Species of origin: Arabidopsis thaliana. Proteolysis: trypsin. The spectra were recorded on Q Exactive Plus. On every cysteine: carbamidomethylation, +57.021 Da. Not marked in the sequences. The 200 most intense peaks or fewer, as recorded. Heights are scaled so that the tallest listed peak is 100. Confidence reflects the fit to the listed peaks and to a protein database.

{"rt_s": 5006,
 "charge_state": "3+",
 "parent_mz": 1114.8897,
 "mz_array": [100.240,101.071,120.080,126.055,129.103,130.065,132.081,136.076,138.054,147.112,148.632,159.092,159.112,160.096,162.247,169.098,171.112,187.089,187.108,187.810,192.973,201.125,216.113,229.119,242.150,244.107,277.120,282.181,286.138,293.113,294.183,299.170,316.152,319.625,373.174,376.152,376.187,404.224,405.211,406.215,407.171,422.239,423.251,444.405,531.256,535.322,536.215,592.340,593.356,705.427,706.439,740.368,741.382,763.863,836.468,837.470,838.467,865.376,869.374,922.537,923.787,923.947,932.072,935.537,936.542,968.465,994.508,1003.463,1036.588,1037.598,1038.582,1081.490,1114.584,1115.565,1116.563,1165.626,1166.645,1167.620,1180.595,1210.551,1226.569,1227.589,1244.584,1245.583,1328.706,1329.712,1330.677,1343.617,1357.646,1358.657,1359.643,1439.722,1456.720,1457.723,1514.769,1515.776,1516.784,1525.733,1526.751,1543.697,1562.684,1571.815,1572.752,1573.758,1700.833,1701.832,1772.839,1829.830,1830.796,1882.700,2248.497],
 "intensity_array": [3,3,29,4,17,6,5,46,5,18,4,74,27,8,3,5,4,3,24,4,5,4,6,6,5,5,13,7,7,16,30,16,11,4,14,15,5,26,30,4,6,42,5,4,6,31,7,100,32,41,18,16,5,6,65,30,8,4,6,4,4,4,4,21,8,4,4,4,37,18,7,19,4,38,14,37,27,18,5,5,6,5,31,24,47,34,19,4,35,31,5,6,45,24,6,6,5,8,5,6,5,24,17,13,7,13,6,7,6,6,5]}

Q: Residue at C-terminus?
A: Lysine, K.

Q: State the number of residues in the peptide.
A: Residues: 28.

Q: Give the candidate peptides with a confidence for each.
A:
- EFVINHPDEYLVSVEGWYETVMLGIQFK	0.98

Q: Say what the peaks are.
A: y_1 = 147.112; y_2 = 294.183; y_3 = 422.239; y_4 = 535.322; y_5 = 592.340; y_6 = 705.427; y_7 = 836.468; y_8 = 935.537; y_9 = 1036.588; y_10 = 1165.626; y_11 = 1328.706; y_12 = 1514.769; y_13 = 1571.815; y_14 = 1700.833; b_2 = 277.120; b_3 = 376.187; b_6 = 740.368; b_9 = 1081.490; b_11 = 1357.646; b_12 = 1456.720; y_1-H2O = 129.103; y_3-NH3 = 405.211; b_13-H2O = 1525.733; b_13-NH3++ = 763.863; int VS-CO = 159.112; int VS-H2O = 169.098; int LG = 171.112; int VS = 187.108; int TV = 201.125; int GW-CO = 216.113; int VE = 229.119; int IQ = 242.150; int GW = 244.107; int VEG = 286.138; int EY = 293.113; int GIQ = 299.170; int SVE = 316.152; int SVEG = 373.174; int GWY = 407.171; int EGWY = 536.215; immonium Q = 101.071; immonium F = 120.080; immonium Y = 136.076; immonium W = 159.092; immonium W isotope = 160.096; y_3-NH3 isotope = 406.215; y_7 isotope = 837.470; y_7 2nd isotope = 838.467; y_8 isotope = 936.542; y_9 isotope = 1037.598; y_11 isotope = 1329.712; b_11 isotope = 1358.657; b_12 isotope = 1457.723; y_12 isotope = 1515.776; y_12 2nd isotope = 1516.784; y_14 isotope = 1701.832